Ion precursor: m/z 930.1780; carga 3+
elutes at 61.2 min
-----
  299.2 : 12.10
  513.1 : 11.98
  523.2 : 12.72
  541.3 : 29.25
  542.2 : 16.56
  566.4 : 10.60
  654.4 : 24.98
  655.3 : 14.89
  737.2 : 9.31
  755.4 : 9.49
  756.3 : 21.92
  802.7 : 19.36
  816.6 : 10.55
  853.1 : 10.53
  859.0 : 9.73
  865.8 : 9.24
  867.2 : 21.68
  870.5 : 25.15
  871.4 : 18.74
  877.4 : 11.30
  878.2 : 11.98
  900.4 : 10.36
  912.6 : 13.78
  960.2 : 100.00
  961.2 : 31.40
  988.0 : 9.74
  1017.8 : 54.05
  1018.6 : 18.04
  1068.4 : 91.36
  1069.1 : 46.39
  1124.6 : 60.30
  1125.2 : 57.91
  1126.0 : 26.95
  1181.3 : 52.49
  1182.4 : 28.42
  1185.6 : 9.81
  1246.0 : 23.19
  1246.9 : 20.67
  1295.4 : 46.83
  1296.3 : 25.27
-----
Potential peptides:
1. AQVEIITDGEEPAEMIQVLGPK(+6)PALK(+6) - highly likely
Modifications: a heavy SILAC label on K22 and a heavy SILAC label on K26; Formula: C111[13C]12H206N30O40S; Monoisotopic mass: 2787.5131 Da; Intensity explained: 57%; Observed mass: 2787.512 Da; Stretches of unproven order: A1-Q2, G9-E10, P12-K26
Annotated peaks: 802.7: y15²⁺; 867.2: y16²⁺; 960.2: y18²⁺; 1017.8: y19²⁺; 1068.4: y20²⁺; 1124.6: y21²⁺; 1181.3: y22²⁺; 1246.0: y23²⁺; 1295.4: y24²⁺; 299.2: b3; 541.3: b5; 654.4: b6; 755.4: b7; 870.5: b8; 1185.6: b11; 523.2: b5-H2O

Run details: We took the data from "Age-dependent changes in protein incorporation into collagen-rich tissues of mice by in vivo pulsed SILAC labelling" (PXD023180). The sample comes from Mus musculus. The digestion used trypsin. Fragmentation technique: CID. Fragment tolerance: 0.5 m/z.